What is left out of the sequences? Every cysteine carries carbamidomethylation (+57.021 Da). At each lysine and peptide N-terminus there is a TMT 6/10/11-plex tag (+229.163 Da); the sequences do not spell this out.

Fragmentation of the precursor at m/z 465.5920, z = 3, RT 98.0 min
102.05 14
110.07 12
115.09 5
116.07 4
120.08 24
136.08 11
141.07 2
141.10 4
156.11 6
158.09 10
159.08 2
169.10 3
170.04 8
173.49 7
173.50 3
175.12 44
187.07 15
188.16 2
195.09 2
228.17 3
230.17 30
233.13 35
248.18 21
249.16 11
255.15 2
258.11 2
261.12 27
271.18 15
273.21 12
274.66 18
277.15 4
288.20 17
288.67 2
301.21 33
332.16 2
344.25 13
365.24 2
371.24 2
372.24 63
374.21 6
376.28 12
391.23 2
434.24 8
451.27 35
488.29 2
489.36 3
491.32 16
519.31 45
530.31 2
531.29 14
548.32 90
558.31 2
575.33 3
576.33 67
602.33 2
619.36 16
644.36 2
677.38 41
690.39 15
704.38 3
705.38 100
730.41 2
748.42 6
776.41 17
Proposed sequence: AAFGEAAPYLR, 0.99
Modified residues: only the fixed ones
Molecular formula: C62[13C]4H100N15[15N]O17
Precursor error: -1.1 ppm
Assignments:
102.05 14 Imm-E
110.07 12 unassigned
115.09 5 unassigned
116.07 4 unassigned
120.08 24 Imm-F
136.08 11 Imm-Y
141.07 2 unassigned
141.10 4 int AP-CO
156.11 6 unassigned
158.09 10 y1-NH3
159.08 2 int GE-CO
169.10 3 int AP
170.04 8 unassigned
173.49 7 unassigned
173.50 3 unassigned
175.12 44 y1
187.07 15 int GE
188.16 2 unassigned
195.09 2 unassigned
228.17 3 unassigned
230.17 30 intact tag
233.13 35 int PY-CO
248.18 21 unassigned
249.16 11 int YL-CO
255.15 2 unassigned
258.11 2 int GEA
261.12 27 int PY
271.18 15 y2-NH3
273.21 12 a1
274.66 18 y4²⁺
277.15 4 int YL
288.20 17 y2
288.67 2 unassigned
301.21 33 b1
332.16 2 int APY
344.25 13 a2
365.24 2 unassigned
371.24 2 unassigned
372.24 63 b2
374.21 6 int PYL
376.28 12 unassigned
391.23 2 unassigned
434.24 8 y3-NH3
451.27 35 y3
488.29 2 unassigned
489.36 3 unassigned
491.32 16 a3
519.31 45 b3
530.31 2 y4-H2O
531.29 14 y4-NH3
548.32 90 y4
558.31 2 unassigned
575.33 3 unassigned
576.33 67 b4
602.33 2 y5-NH3
619.36 16 y5
644.36 2 unassigned
677.38 41 a5
690.39 15 y6
704.38 3 unassigned
705.38 100 b5
730.41 2 unassigned
748.42 6 a6
776.41 17 b6

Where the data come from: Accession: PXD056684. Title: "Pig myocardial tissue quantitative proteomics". The specimen is from Sus scrofa domesticus. Sample conditions: strain: Large White; material: myocardial tissue. The digestion used trypsin. Instrument and fragmentation method: Orbitrap Fusion, HCD.